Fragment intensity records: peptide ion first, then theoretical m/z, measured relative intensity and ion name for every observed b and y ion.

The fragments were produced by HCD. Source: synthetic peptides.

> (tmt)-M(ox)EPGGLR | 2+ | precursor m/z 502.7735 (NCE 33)
175.119	500	y1
288.203	20	y2
377.206	70	b1
499.299	999	y5
506.248	270	b2
628.341	130	y6
660.322	40	b4
717.344	150	b5
830.428	120	b6

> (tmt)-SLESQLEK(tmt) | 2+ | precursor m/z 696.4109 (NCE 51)
317.202	999	b1
376.276	270	y1
430.286	350	b2
505.318	150	y2
559.329	509	b3
646.361	230	b4
774.419	130	b5
833.493	20	y5
887.504	10	b6

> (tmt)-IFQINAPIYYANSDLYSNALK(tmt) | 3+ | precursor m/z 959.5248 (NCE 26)
376.276	869	y1
489.360	619	y2
560.397	230	y3
618.381	150	b3
674.440	390	y4
731.465	200	b4
761.472	879	y5
845.508	190	b5
916.545	999	b6
924.535	759	y6
981.015	80	y15^2
1037.619	190	y7
1126.682	529	b8
1152.646	100	y8
1289.745	310	b9
1353.721	130	y10
1452.809	130	b10
1523.846	130	b11

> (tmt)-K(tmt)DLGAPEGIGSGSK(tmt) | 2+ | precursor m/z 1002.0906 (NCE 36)
376.276	270	y1
463.308	130	y2
520.329	190	y3
585.350	20	b7^2
587.428	310	b1
607.361	160	y4
613.861	60	b8^2
664.383	490	y5
670.403	40	b9^2
698.914	20	b10^2
702.455	919	b2
742.430	20	b11^2
777.467	80	y6
814.456	10	b13^2
815.539	200	b3
834.488	420	y7
872.561	340	b4
943.598	759	b5
963.531	50	y8
1040.651	30	b6
1060.584	999	y9
1131.621	140	y10
1169.693	280	b7
1188.642	280	y11
1226.714	150	b8
1301.726	430	y12
1339.799	180	b9
1396.820	70	b10
1416.753	180	y13
1483.852	50	b11
1540.874	40	b12
1627.906	50	b13

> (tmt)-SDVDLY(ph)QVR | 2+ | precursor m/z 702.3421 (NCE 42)
175.119	789	y1
274.187	120	y2
317.202	140	b1
402.246	70	y3
432.229	679	b2
531.298	160	b3
645.276	60	y4
646.325	999	b4
758.360	569	y5
759.409	500	b5
873.387	70	y6
972.455	180	y7
1002.438	160	b6
1087.482	50	y8
1130.497	60	b7

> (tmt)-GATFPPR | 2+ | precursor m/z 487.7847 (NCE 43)
175.119	529	y1
272.172	100	y2
287.192	120	b1
358.229	270	b2
369.224	290	y3
459.276	999	b3
516.293	80	y4
606.345	709	b4
617.341	50	y5
688.378	30	y6
703.398	10	b5

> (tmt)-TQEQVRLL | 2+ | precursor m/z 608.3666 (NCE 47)
132.102	80	y1
245.186	120	y2
331.218	450	b1
401.287	180	y3
459.276	729	b2
486.277	120	b6^2
500.355	120	y4
588.319	999	b3
628.414	270	y5
716.378	849	b4
757.457	100	y6
815.446	230	b5
885.515	120	y7

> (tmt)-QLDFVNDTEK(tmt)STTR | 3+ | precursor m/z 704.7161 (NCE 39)
120.081	310	imm(F)
175.119	460	y1
276.167	80	y2
358.229	609	b1
377.214	50	y3
411.256	180	y5^2
464.246	100	y4
471.313	180	b2
475.777	50	y6^2
526.301	649	y7^2
583.814	40	y8^2
586.340	999	b3
640.836	50	y9^2
690.370	160	y10^2
733.408	350	b4
763.904	170	y11^2
821.418	20	y12^2
821.504	20	y5
824.951	20	b10^2
832.477	130	b5
868.467	20	b11^2
877.960	40	y13^2
946.520	40	b6
950.547	30	y6
969.515	80	b13^2
1051.594	50	y7
1061.547	100	b7
1166.621	30	y8
1280.664	50	y9
1291.637	20	b9
1379.733	20	y10

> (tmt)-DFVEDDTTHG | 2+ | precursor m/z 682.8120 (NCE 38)
213.098	999	y2
314.146	120	y3
345.197	240	b1
415.194	50	y4
492.266	230	b2
530.221	30	y5
591.334	230	b3
645.247	10	y6
720.377	130	b4
835.404	160	b5
950.430	270	b6
1051.478	90	b7
1152.526	50	b8

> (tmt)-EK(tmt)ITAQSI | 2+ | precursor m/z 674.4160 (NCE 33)
132.102	30	y1
219.134	60	y2
347.193	40	y3
359.213	60	b1
465.805	220	b4^2
501.323	270	b5^2
565.353	999	b6^2
608.869	619	b7^2
716.471	30	b2
829.555	40	b3
930.602	40	b4
989.619	40	y7
1001.640	60	b5
1129.698	30	b6

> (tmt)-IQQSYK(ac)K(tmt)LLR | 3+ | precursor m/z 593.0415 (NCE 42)
175.119	999	y1
288.203	110	y2
343.254	500	b1
379.776	40	y4^2
401.287	120	y3
464.829	40	y5^2
471.313	400	b2
546.361	40	y6^2
589.877	90	y7^2
599.371	250	b3
653.906	100	y8^2
686.403	210	b4
688.919	410	b7^2
717.935	340	y9^2
745.461	200	b8^2
758.545	50	y4
802.003	160	b9^2
849.467	110	b5
928.651	40	y5
1019.572	90	b6
1091.714	50	y6
1178.746	90	y7
1306.804	70	y8

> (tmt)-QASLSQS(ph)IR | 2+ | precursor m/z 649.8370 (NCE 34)
175.119	889	y1
288.203	719	y2
358.229	999	b1
429.266	240	b2
516.298	220	b3
629.382	330	b4
716.414	280	b5
844.473	320	b6
941.445	30	y8

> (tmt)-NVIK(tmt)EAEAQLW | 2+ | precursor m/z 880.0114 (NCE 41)
205.097	150	y1
318.181	60	y2
344.213	380	b1
443.282	390	b2
521.837	350	b5^2
556.366	320	b3
557.355	360	b6^2
621.877	999	b7^2
657.395	500	b8^2
721.424	490	b9^2
777.966	30	b10^2
913.624	80	b4
1042.666	90	b5
1113.703	70	b6
1203.657	20	y8
1242.746	100	b7
1313.783	50	b8
1441.842	20	b9